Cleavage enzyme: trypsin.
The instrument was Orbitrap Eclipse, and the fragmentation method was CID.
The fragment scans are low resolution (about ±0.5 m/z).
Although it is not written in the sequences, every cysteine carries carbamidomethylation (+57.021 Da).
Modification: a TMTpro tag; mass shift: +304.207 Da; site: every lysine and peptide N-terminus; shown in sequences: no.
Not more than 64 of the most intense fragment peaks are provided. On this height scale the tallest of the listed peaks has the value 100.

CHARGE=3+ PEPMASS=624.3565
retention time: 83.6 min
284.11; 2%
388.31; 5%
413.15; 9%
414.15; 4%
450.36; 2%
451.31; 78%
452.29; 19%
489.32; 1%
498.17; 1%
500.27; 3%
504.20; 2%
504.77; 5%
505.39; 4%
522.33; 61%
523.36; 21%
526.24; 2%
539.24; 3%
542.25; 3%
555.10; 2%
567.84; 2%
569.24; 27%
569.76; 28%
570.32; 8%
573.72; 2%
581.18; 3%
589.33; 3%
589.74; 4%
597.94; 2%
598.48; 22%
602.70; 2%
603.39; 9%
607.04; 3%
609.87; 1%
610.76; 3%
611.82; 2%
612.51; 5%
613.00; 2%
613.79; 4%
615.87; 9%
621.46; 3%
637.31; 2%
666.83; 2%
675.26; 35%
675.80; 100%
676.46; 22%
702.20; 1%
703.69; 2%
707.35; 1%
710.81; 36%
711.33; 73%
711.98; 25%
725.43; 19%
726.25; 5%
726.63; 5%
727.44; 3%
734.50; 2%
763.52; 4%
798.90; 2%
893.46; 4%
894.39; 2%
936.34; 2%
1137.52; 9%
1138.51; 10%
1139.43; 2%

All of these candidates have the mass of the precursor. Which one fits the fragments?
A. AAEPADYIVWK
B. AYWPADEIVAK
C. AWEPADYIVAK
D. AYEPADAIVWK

The answer is B.

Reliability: secure, 99%
Interpreted peaks: y1 (451.31), y2 (522.33), y3 (621.46), b2 (539.24), b3 (725.43), b5 (893.46), b6²⁺ (504.77), b7 (1137.52), b7²⁺ (569.76), b9²⁺ (675.80), b10²⁺ (711.33), y3-H2O (603.39), y1 13C (452.29), y2 13C (523.36), b3 13C (726.25), b5 13C (894.39)